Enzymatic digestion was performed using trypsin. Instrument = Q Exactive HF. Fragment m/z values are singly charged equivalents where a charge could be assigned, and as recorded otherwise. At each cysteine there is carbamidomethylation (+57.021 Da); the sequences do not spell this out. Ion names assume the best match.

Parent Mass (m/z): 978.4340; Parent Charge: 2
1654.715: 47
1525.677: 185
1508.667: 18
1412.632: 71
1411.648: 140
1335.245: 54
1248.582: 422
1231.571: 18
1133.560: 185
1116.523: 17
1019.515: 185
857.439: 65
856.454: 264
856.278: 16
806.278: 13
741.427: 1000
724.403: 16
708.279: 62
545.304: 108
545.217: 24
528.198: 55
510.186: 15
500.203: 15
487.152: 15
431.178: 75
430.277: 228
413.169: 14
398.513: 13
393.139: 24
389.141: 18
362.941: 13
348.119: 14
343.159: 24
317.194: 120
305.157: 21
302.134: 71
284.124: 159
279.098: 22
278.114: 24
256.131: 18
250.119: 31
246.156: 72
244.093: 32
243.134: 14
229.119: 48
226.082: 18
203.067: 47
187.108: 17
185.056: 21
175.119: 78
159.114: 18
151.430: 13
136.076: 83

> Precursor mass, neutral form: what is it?
1954.853 Da, the result of (m/z minus 1.00728) times 2.

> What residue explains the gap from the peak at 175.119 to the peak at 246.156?
The gap comes to 71.037. The residue that fits is alanine (A), residue mass 71.037.

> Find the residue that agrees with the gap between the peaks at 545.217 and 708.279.
A residue mass of 163.063, that of tyrosine (Y), matches the observed gap of 163.062.

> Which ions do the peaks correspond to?
175.119 -> y1 +R, 246.156 -> y2 +A, 317.194 -> y3 +A, 430.277 -> y4 +L, 545.304 -> y5 +D, 741.427 -> y7 +PV, 856.454 -> y8 +D, 1019.515 -> y9 +Y, 1133.560 -> y10 +N, 1248.582 -> y11 +D, 1411.648 -> y12 +Y, 1525.677 -> y13 +N, 203.067 -> b2 +DS, 302.134 -> b3 +V, 431.178 -> b4 +E, 545.217 -> b5 +N, 708.279 -> b6 +Y, 724.403 -> y7-NH3, 1116.523 -> y10-NH3, 1231.571 -> y11-NH3, 1508.667 -> y13-NH3, 185.056 -> b2-H2O, 284.124 -> b3-H2O, 413.169 -> b4-H2O, 528.198 -> b5-NH3, 806.278 -> b7-NH3, 159.114 -> internal SV-CO, 187.108 -> internal SV, 226.082 -> internal EN-H2O, 229.119 -> internal VE, 244.093 -> internal EN, 250.119 -> internal NY-CO, 278.114 -> internal NY, 279.098 -> internal YD, 343.159 -> internal VEN, 393.139 -> internal NYD, 136.076 -> Y immonium

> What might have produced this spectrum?
DSVENYDNYDPVDLAAR
Reliability: 0.99

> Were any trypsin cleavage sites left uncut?
Zero missed sites.